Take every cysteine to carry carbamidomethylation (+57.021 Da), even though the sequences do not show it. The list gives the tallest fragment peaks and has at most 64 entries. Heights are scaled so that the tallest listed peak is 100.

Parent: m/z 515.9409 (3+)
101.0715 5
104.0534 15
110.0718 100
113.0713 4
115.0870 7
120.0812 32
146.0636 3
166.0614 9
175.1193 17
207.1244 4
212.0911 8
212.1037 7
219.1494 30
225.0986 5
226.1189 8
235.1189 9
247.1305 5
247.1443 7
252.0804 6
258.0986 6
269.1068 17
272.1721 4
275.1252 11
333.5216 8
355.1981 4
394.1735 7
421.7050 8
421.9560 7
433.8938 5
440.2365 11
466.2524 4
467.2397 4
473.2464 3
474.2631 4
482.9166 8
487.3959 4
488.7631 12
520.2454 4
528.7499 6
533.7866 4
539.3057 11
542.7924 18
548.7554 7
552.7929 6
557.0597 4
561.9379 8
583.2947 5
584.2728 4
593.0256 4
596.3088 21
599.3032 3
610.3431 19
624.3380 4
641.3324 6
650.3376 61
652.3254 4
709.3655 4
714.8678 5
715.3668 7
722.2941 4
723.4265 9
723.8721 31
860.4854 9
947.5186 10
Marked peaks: 110.0718 (imm H), 650.3376 (y11++), 120.0812 (imm F), 723.8721 (y12++), 219.1494 (a2), 610.3431 (y5), 542.7924 (y9++), 175.1193 (y1), 539.3057 (y4), 440.2365 (y3), 947.5186 (y8), 723.4265 (y6), 860.4854 (y7), 482.9166 (y12+++), 715.3668 (y12-H2O++ M+1), 247.1443 (b2), 641.3324 (y11-H2O++), 714.8678 (y12-H2O++), 101.0715 (imm Q), 433.8938 (y11+++), 225.0986 (internal-HS), 533.7866 (y9-H2O++), 474.2631 (y8++)
Match: VFSQHSHLAVHQR
Match confidence: 99%
Could also be: nothing close
Calculated monoisotopic mass: 1544.7960 Da | Cleavages seen: 10 of 12 | Protein: Zinc finger protein 841 (ZNF841, Q6ZN19) | Position in protein: 377-389 | Observed mass: 1544.801 Da | Residues the ladder does not order: S3-Q4, H11-Q12

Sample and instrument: The sample material stems from Homo sapiens. Sample conditions: strain: U2OS; material: cells; method: Q Exactive HF; fraction: F6. Protein cleavage by trypsin. Method used for fragmentation: HCD.